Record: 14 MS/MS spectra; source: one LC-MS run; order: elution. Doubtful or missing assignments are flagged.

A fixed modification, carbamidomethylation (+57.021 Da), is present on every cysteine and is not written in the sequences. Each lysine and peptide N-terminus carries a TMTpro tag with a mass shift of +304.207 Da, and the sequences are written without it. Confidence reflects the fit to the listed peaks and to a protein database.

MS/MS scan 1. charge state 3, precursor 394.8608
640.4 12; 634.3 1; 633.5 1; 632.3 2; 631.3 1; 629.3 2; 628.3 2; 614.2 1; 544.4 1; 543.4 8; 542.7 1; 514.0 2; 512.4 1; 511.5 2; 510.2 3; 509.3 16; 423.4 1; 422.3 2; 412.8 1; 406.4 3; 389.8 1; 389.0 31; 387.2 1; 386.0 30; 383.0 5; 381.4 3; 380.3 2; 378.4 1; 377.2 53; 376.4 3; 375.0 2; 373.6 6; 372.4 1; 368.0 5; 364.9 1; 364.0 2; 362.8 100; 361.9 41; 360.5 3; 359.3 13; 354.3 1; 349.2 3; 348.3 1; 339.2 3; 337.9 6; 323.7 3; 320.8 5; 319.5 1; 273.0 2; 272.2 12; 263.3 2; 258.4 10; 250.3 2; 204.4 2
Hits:
#1 THMSSCR, probability 0.80
Assigned peaks: b2(2+) 272.2, y5(2+) 320.8, b3(2+) 337.9, y6-H2O(2+) 380.3, b4(2+) 381.4, b1 406.4, y3 422.3, y4 509.3, y4 M+1 510.2, b2 543.4, b2 M+1 544.4, y5 640.4

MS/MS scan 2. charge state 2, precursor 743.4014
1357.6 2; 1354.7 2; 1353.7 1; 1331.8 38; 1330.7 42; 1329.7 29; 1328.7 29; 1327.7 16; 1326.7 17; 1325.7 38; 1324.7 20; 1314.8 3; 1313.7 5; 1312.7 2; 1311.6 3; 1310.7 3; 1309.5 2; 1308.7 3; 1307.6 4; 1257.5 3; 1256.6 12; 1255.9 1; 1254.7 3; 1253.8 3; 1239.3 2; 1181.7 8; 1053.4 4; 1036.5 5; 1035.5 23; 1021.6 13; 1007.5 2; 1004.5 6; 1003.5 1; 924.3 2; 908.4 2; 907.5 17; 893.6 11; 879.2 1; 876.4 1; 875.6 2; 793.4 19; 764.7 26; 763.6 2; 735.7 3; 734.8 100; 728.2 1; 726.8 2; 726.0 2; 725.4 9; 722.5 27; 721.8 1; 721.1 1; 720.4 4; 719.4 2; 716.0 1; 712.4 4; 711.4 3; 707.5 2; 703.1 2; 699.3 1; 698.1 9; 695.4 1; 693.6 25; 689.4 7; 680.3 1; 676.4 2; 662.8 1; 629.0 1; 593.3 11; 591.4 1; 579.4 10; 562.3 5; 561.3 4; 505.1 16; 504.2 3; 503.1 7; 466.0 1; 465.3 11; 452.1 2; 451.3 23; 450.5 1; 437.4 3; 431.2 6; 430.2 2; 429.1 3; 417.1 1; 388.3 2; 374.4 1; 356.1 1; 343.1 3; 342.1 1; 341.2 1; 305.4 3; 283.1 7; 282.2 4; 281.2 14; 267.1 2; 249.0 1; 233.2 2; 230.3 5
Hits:
#1 CQEANQK, probability 0.99
Modifications: only the fixed ones
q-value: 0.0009
Protein's organism: Homo sapiens
Assigned peaks: a1 437.4, y1 451.3, b1 465.3, y2-H2O 561.3, y2-NH3 562.3, y2 579.4, b2 593.3, y3-NH3 676.4, y3 693.6, b3 722.5, parent-H2O(2+) 734.8, y4 764.7, b4 793.4, y5 893.6, b5 907.5, b5 M+1 908.4, y6-NH3 1004.5, y6 1021.6, b6 1035.5, b6 M+1 1036.5

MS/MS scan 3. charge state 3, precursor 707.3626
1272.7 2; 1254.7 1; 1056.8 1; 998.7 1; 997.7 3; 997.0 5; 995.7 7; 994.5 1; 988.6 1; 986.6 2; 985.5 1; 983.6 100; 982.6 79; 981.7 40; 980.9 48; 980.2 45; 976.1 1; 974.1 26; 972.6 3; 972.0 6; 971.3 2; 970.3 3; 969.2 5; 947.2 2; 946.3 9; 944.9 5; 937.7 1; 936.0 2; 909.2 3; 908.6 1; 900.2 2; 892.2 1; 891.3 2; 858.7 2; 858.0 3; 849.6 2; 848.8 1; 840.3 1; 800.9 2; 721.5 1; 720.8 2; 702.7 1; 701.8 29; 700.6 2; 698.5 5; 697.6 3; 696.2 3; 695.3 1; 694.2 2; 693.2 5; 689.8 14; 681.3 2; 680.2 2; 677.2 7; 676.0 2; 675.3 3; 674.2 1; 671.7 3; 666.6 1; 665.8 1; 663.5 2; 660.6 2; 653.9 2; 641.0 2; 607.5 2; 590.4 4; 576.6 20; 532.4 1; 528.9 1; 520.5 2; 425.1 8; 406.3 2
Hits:
#1 TNCCESSEQIKR, probability 0.90
Modifications: only the fixed ones
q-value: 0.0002
Protein's organism: Homo sapiens
Assigned peaks: y4(2+) 425.1, y7(2+) 576.6, y2-NH3 590.4, b3 680.2, parent-H2O(3+) 701.8, y10(2+) 800.9, y11(2+) 858.0, b5 969.2, b5 M+1 970.3, b8 1272.7

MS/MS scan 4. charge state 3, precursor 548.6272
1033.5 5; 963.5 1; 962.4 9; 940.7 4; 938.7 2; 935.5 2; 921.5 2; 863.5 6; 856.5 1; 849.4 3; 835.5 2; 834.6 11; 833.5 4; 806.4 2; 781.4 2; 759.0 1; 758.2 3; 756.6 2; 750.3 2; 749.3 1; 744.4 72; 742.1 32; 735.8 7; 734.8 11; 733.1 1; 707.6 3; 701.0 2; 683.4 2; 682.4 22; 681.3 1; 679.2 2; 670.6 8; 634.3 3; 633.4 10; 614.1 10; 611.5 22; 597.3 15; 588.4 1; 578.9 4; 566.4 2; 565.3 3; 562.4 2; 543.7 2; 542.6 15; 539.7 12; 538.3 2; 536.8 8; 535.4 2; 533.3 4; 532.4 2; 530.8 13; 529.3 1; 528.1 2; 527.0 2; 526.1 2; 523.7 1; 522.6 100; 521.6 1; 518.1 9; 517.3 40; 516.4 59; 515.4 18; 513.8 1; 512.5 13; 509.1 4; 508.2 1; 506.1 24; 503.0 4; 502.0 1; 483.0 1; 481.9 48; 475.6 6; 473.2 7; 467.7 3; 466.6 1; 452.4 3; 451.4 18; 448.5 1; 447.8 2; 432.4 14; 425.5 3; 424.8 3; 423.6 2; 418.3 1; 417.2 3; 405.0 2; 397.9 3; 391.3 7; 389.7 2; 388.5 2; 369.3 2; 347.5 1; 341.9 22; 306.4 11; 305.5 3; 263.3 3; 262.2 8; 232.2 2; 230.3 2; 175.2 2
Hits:
#1 NSNNEVACK, probability 0.99
Modifications: only the fixed ones
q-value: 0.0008
Protein's organism: Homo sapiens
Assigned peaks: y2(2+) 306.4, y3(2+) 341.9, b5(2+) 432.4, y1 451.4, y1 M+1 452.4, b6(2+) 481.9, b2 506.1, b8(2+) 597.3, y2 611.5, y3 682.4, y3 M+1 683.4, y4 781.4, b5 863.5, b6 962.4, b6 M+1 963.5, b7 1033.5

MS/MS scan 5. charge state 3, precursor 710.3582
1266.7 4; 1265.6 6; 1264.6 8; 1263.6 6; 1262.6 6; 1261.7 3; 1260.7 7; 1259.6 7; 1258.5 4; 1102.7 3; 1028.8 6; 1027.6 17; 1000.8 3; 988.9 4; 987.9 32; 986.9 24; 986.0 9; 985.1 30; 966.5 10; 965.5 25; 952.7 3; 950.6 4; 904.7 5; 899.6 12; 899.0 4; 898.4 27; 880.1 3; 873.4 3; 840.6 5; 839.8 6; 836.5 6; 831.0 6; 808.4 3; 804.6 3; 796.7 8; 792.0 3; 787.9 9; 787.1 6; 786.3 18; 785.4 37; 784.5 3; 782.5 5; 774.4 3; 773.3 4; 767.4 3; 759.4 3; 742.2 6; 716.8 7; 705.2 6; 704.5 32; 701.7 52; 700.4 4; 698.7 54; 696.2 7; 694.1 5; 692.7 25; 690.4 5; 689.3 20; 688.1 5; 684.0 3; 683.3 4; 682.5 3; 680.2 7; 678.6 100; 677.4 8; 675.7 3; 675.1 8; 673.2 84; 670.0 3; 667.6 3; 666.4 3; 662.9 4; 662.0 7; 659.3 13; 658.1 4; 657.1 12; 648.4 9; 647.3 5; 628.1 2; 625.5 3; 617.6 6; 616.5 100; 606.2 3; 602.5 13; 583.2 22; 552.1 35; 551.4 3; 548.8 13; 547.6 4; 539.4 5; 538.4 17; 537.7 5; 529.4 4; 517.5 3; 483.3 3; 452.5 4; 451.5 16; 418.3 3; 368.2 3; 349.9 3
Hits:
#1 GGSCGLEHELSCSK, probability 0.99
Modifications: only the fixed ones
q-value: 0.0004
Protein's organism: Homo sapiens
Assigned peaks: y1 451.5, y1 M+1 452.5, y2 538.4, y2 M+1 539.4, b8(2+) 552.1, y7(2+) 583.2, b9(2+) 616.5, b4-H2O 648.4, b4 666.4, b10(2+) 673.2, y3 698.7, y4 785.4, y4 M+1 786.3, b6 836.5, y5 898.4, b7 965.5, b7 M+1 966.5, y6 1027.6

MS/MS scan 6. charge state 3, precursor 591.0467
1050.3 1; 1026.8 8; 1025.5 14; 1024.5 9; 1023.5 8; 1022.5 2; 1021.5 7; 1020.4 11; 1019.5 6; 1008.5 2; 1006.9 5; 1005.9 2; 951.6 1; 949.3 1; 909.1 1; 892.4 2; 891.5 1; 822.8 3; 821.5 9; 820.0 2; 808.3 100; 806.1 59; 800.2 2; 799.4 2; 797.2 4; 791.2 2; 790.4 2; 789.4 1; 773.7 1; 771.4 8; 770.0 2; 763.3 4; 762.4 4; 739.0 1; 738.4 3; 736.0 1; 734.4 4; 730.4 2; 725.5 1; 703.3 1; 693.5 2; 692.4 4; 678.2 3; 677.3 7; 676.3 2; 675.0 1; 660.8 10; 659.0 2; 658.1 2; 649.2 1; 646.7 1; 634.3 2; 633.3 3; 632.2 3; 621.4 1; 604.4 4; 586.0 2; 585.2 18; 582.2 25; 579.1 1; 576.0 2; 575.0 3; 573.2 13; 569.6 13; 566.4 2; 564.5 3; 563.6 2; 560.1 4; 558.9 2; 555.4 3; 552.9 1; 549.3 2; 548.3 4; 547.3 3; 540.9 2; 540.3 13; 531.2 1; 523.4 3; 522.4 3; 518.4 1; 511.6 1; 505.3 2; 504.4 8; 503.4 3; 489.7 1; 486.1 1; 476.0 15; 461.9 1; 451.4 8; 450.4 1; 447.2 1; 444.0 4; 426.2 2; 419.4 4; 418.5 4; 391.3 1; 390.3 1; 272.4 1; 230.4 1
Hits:
#1 NKVEQLK, probability 0.90
Modifications: only the fixed ones
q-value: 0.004
Protein's organism: Homo sapiens
Assigned peaks: y1 451.4, b3(2+) 476.0, b4(2+) 540.3, y2 564.5, parent-H2O(3+) 585.2, b5(2+) 604.4, b6(2+) 660.8, y3 692.4, y3 M+1 693.5, y4 821.5

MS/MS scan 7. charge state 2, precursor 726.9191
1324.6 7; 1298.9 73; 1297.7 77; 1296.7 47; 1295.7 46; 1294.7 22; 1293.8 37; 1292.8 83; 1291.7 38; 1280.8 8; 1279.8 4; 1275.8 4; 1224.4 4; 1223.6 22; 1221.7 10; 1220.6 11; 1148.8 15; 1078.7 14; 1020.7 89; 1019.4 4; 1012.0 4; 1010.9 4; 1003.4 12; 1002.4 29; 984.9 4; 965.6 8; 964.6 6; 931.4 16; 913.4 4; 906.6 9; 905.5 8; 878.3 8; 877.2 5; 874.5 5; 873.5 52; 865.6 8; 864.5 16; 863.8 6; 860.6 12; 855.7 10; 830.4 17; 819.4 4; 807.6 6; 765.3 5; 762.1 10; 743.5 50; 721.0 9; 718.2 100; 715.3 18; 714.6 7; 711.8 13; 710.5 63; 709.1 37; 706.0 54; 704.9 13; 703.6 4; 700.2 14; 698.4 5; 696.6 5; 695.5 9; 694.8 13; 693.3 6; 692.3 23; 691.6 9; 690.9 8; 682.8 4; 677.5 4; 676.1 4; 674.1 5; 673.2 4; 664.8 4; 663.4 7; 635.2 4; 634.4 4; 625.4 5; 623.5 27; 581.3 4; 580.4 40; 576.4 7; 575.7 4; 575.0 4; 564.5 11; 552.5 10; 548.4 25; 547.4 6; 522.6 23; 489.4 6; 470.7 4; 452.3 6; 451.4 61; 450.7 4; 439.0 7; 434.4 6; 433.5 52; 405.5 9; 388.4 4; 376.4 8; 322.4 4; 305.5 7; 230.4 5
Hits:
#1 QFYSTAK, probability 0.99
Modifications: only the fixed ones
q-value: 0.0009
Protein's organism: Homo sapiens
Assigned peaks: a1 405.5, b1 or y1-H2O 433.5, y1 451.4, y1 M+1 452.3, y2 522.6, a2 552.5, b2 580.4, b2 M+1 581.3, y3 623.5, y4 710.5, parent-H2O(2+) 718.2, b3 743.5, b4 830.4, y5 873.5, y5 M+1 874.5, b5 931.4, b6 1002.4, b6 M+1 1003.4, y6 1020.7

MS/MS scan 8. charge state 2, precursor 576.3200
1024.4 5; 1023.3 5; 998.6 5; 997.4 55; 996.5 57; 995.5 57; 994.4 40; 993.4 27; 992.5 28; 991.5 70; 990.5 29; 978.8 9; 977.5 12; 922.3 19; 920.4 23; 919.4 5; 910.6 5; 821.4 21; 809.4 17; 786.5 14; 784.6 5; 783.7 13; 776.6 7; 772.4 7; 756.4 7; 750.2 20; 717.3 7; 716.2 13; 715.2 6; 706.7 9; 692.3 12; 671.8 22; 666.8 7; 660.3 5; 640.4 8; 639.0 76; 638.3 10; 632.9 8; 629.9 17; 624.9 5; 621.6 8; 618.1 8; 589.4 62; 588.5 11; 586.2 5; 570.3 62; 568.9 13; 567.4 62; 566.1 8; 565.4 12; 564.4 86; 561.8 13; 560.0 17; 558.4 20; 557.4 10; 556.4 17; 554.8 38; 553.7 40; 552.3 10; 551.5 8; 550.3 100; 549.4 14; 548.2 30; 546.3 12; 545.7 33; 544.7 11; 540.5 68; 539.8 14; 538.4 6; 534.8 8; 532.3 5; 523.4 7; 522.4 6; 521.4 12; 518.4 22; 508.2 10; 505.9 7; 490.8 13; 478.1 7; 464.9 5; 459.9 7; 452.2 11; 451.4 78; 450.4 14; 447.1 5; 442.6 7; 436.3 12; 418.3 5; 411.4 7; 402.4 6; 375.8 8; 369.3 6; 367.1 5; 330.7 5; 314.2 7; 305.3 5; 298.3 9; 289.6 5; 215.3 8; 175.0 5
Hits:
#1 MQWAVGR, probability 0.90
Modifications: only the fixed ones
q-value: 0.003
Protein's organism: Homo sapiens
Assigned peaks: y1 175.0, y3-NH3 314.2, b1 436.3, b2-H2O 546.3, b2 564.4, b2 M+1 565.4, parent-H2O(2+) 567.4, y6 716.2, y6 M+1 717.3, b3 750.2, b4 821.4, b5 920.4, b6 977.5

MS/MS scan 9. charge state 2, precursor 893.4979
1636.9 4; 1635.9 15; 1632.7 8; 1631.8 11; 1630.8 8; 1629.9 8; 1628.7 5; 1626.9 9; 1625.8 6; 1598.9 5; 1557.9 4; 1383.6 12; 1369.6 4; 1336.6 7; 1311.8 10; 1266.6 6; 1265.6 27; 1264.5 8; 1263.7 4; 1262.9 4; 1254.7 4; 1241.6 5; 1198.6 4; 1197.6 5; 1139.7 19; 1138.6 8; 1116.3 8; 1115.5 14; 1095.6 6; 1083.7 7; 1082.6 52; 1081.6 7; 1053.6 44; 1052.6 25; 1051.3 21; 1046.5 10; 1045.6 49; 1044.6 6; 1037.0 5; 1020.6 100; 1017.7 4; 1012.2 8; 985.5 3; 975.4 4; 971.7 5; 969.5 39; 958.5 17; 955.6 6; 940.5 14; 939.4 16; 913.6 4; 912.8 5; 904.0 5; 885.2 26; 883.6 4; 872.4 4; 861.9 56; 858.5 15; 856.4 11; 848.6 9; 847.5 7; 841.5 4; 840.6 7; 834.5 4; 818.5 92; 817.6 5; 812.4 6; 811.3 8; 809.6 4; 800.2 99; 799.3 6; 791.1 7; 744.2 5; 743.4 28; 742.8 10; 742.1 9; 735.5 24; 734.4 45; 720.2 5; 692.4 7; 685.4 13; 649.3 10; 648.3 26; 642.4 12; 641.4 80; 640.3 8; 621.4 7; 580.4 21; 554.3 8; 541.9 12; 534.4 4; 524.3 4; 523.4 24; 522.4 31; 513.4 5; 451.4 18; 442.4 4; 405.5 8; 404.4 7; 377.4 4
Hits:
#1 VEDYQLPDAK, probability 0.90
Modifications: only the fixed ones
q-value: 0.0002
Protein's organism: Homo sapiens
Assigned peaks: b1 404.4, y1 451.4, y2 522.4, b3 648.3, b3 M+1 649.3, y4 734.4, y4 M+1 735.5, b4 811.3, y5 847.5, b5 939.4, y6-NH3 958.5, b6 1052.6, y7 1138.6, b8 1264.5

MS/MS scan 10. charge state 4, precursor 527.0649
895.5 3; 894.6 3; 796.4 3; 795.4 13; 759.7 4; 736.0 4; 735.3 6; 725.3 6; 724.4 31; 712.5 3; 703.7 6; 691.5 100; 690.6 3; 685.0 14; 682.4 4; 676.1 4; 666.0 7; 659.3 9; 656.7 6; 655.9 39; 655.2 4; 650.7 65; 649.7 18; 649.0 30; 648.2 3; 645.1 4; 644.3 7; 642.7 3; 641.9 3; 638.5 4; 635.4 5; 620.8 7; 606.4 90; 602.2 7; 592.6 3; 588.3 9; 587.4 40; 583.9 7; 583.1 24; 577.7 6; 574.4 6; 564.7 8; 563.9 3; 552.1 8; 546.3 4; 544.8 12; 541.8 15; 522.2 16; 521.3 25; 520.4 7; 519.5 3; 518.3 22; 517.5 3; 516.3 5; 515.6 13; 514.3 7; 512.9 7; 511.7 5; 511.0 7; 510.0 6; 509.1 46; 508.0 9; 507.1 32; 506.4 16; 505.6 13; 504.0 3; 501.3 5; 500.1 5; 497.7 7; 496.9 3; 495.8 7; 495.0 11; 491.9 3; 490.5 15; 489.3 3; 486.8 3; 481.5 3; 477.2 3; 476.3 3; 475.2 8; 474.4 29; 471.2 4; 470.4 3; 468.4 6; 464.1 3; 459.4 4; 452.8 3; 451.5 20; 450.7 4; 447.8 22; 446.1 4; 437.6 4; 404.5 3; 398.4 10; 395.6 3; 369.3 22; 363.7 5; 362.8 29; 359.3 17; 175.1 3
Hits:
#1 KPTFEVAHLDLAR, probability 0.99
Modifications: only the fixed ones
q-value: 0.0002
Protein's organism: Homo sapiens
Assigned peaks: y1 175.1, y3 359.3, y6(2+) 362.8, b1(2+) 369.3, y7(2+) 398.4, y8(2+) 447.8, y4 474.4, y4 M+1 475.2, b8(3+) 507.1, b4(2+) 541.8, y5 587.4, y5 M+1 588.3, b5(2+) 606.4, b6(2+) 655.9, y12(2+) 685.0, b7(2+) 691.5, y6 724.4, y6 M+1 725.3, y7 795.4, y7 M+1 796.4, y8 894.6

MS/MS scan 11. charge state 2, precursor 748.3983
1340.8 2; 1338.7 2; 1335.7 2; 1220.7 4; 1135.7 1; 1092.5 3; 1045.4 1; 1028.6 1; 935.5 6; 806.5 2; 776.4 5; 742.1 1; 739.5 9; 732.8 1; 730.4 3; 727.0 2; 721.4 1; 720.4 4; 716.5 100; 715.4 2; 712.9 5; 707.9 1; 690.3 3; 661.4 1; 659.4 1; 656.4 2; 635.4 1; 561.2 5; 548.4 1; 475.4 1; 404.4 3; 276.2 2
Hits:
#1 VAGEDM(+15.99)LVWR, probability 0.90
Modifications: oxidation on M6
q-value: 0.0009
Protein's organism: Homo sapiens
Assigned peaks: b1 404.4, b4 661.4, y5 720.4, y5 M+1 721.4, parent-H2O(2+) 739.5, b5 776.4, y9 1092.5, b8 1135.7

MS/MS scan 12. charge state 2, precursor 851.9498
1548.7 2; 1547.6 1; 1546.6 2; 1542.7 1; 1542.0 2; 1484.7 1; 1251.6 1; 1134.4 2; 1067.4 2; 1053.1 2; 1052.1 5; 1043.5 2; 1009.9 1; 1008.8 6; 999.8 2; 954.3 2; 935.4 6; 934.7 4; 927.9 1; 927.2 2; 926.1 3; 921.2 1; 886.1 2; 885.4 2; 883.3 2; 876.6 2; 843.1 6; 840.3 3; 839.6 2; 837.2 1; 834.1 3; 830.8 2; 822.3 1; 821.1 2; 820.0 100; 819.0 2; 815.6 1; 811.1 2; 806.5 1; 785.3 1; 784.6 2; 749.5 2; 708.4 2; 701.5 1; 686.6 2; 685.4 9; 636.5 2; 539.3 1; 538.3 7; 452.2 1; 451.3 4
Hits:
#1 M(+15.99)ALLASNSCFIR, probability 0.85
Modifications: oxidation on M1
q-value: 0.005
Protein's organism: Homo sapiens
Assigned peaks: b5 820.0, b5 M+1 821.1, parent-H2O(2+) 843.1, y8 954.3

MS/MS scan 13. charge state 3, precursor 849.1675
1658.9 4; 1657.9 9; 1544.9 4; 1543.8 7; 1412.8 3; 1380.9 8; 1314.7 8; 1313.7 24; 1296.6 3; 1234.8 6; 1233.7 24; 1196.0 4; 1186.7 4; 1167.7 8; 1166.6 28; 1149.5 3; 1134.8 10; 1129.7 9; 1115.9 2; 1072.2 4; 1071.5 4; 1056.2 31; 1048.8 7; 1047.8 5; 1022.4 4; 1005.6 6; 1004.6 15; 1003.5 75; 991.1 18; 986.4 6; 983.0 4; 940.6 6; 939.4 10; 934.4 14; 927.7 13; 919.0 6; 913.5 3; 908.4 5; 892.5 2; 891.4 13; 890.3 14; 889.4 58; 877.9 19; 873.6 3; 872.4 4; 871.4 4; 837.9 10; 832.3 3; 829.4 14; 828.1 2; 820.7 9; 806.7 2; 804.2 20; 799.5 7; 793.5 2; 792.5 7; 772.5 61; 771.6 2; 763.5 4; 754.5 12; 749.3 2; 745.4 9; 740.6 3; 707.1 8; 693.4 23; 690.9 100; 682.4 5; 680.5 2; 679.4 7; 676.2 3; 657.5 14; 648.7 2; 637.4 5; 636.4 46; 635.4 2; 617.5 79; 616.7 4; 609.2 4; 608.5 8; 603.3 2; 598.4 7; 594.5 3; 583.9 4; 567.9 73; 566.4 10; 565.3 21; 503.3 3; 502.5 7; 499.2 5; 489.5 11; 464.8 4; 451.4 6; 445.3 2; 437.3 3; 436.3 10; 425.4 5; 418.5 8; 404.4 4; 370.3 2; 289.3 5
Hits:
#1 VPELQGLVTEHVFLLDK, probability 0.90
Modifications: only the fixed ones
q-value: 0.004
Protein's organism: Homo sapiens
Assigned peaks: b1 404.4, y1 451.4, y3 679.4, y3 M+1 680.5, b11-H2O(2+) 745.4, b11(2+) 754.5, y4 792.5, y4 M+1 793.5, b12(2+) 804.2, y12(2+) 837.9, b5 871.4, b13(2+) 877.9, b14(2+) 934.4, y5 939.4, y12-NH3 1657.9, y12-NH3 M+1 1658.9

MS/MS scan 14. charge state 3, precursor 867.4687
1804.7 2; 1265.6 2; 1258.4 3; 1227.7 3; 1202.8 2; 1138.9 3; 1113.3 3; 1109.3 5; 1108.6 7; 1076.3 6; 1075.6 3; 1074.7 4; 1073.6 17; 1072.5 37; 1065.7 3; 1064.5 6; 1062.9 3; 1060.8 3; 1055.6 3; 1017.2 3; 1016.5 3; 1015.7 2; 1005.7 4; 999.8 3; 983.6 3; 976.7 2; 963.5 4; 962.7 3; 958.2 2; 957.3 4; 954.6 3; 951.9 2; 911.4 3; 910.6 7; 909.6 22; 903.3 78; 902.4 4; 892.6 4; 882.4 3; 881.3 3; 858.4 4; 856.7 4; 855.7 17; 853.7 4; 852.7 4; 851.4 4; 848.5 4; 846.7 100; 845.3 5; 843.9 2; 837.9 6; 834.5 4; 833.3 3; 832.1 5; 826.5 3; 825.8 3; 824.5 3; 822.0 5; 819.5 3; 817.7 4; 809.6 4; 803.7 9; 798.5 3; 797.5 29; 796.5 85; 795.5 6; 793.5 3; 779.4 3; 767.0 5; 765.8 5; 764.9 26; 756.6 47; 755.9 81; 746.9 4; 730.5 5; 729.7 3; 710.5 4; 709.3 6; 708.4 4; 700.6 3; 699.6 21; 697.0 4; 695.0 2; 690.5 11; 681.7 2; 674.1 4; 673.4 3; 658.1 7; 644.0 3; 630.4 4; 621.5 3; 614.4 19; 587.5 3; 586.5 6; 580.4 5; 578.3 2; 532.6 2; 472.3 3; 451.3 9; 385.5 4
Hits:
#1 ELPDGTFYSTLYLPINSPLR, probability 0.98
Modifications: only the fixed ones
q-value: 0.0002
Protein's organism: Homo sapiens
Assigned peaks: y4 472.3, b8(2+) 614.4, y11(2+) 644.0, y6 or b10-H2O(2+) 699.6, b11-H2O(2+) 755.9, b11(2+) 764.9, y7 796.5, y7 M+1 797.5, b12(2+) 846.7, b13(2+) 903.3, y8 909.6, y8 M+1 910.6, b7 1064.5, b7 M+1 1065.7, y9 1072.5, y9 M+1 1073.6, b8 1227.7

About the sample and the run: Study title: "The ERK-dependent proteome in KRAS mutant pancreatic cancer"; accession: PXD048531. Organism of origin: Homo sapiens. The study maps ERK-dependent protein and phosphosite changes in KRAS mutant pancreatic cancer cell lines treated with the selective ERK1/2 inhibitor SCH772984 or DMSO for 1 and 24 h. Each cell line forms one TMTpro 16-plex set (quadruplicates per condition and time), fractionated by high-pH reversed phase and analysed for global proteome and Fe-NTA/TiO2-enriched phosphoproteome. Urea lysis, reduction/alkylation, LysC/trypsin digestion, TMTpro 16-plex labelling, high-pH RP fractionation (24 proteome fractions; Fe-NTA then TiO2 phosphoenrichment), nanoLC C18 120 min on Orbitrap Fusion Lumos, SPS-MS3 for proteome, HCD MS2 for phosphoproteome. enzyme=trypsin. Mass spectrometer: Orbitrap Fusion Lumos. Fragmentation method: CID. Expect fragment mass errors of up to 0.5 m/z.